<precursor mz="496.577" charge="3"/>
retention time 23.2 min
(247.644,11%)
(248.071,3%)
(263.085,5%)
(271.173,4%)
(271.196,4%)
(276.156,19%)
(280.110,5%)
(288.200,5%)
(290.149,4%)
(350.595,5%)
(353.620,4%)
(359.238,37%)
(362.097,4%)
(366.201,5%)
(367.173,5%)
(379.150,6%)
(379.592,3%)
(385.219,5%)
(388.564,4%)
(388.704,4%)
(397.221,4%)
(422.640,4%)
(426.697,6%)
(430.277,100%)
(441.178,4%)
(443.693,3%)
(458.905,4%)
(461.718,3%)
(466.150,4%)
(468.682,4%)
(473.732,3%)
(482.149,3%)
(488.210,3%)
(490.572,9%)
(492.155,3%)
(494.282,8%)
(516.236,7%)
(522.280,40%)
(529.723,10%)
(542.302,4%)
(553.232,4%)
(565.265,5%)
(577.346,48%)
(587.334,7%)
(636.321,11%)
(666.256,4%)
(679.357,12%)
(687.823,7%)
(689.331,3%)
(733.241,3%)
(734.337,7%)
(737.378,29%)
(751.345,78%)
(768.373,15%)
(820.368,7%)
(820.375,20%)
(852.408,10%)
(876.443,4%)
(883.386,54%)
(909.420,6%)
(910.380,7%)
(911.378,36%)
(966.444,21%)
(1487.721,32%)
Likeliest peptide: IRDHGGDC(+57.02)FAAIR, probability 99%
Modified residues: carbamidomethylation on C8; Calculated monoisotopic mass: 1486.7099 Da; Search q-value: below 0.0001; Taxon: Caulobacter vibrioides; Precursor neutral mass: 1486.709 Da
What each peak is: 288.20 y2 | 359.24 y3 | 430.28 y4 | 577.35 y5 | 737.38 y6 | 852.41 y7 | 426.70 y7^2 | 909.42 y8 | 966.44 y9 | 687.82 y12^2 | 385.22 b3 | 522.28 b4 | 290.15 b5^2 | 636.32 b6 | 751.35 b7 | 911.38 b8 | 529.72 b9^2 | 271.17 y2-NH3 | 367.17 b7-H2O^2 | 494.28 a4 | 883.39 a8 | 490.57 p-H2O^3 | 1487.72 p

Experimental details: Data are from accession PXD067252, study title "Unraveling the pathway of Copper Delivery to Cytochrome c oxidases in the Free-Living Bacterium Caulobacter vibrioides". The specimen is from Caulobacter vibrioides NA1000. Recorded for this sample: strain: NA1000; material: whole cells. Proteins were cut into peptides with trypsin. The instrument was timsTOF Pro.